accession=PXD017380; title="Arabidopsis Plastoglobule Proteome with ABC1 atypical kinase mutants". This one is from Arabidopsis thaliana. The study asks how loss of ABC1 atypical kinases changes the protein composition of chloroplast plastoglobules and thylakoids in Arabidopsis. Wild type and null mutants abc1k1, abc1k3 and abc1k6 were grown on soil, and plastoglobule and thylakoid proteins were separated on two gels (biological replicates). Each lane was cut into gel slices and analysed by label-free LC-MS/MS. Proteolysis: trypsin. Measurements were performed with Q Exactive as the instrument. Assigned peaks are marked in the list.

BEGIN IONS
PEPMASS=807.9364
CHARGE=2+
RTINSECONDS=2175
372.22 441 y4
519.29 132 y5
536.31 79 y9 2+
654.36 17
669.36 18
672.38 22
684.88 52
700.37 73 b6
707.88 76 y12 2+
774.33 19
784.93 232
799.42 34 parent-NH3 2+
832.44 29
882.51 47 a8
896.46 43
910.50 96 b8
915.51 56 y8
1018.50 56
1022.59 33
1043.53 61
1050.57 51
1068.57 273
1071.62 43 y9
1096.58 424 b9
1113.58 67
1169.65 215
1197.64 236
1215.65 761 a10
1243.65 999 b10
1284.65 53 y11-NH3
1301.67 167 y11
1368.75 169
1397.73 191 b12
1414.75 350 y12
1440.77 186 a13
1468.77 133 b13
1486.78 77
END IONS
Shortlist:
1) TVIS(+27.99)DRPLWFPGAK 0.90
Elemental formula: C76H115N19O20
Monoisotopic mass: 1613.8566 Da
Matched intensity: 72%
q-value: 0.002